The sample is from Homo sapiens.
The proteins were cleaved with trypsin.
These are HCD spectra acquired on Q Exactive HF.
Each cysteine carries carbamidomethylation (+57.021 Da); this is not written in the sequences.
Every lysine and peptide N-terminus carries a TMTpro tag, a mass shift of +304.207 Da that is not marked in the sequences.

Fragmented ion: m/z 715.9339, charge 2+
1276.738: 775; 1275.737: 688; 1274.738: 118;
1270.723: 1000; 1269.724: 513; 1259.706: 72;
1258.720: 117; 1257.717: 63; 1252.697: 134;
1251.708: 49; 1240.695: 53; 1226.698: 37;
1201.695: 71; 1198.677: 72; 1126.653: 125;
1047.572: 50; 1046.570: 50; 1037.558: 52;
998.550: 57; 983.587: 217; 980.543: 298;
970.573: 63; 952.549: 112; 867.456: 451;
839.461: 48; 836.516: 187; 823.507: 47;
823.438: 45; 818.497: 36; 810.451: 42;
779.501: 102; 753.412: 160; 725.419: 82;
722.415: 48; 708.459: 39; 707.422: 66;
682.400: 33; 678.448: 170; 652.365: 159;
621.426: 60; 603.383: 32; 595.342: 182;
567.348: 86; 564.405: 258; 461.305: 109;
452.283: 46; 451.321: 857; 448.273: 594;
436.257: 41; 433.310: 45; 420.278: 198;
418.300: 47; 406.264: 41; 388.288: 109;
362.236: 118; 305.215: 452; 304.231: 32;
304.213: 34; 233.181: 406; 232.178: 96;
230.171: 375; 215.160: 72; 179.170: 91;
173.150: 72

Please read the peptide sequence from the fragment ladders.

Precursor (2+) at m/z 715.9339: neutral mass 1429.853 Da.

y ions, from the C-terminus, starting at water plus a proton (19.018):
y1 451.321: +432.303 = K(+304.21)
y2 564.405: +113.084 = L/I
y3 678.448: +114.043 = N
y4 779.501: +101.053 = T
y5 836.516: +57.015 = G
y6 983.587: +147.071 = F
MH+ exceeds the last y ion by 447.27, corresponding to E(+14.02) with the terminal +304.21

b ions, from the N-terminus, starting at a proton (1.007):
b1 448.273: +447.266 = E(+14.02) with the terminal +304.21
b2 595.342: +147.069 = F
b3 652.365: +57.023 = G
b4 753.412: +101.047 = T
b5 867.456: +114.044 = N
b6 980.543: +113.087 = L/I
Whole peptide (MH+, less water) minus the last b ion: 432.31 = K(+304.21)

The matching sequence is E(me)FGTNIK, which has a calculated mass of 1429.843 Da. The mass differences alone cannot distinguish L from I.

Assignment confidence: 0.90
Peak labels: 305.215 [intact tag] | 420.278 [a1] | 433.310 [y1-H2O] | 448.273 [b1] | 451.321 [y1] | 564.405 [y2] | 567.348 [a2] | 595.342 [b2] | 652.365 [b3] | 678.448 [y3] | 707.422 [p-NH3++] | 725.419 [a4] | 753.412 [b4] | 779.501 [y4] | 836.516 [y5] | 839.461 [a5] | 867.456 [b5] | 952.549 [a6] | 980.543 [b6] | 983.587 [y6]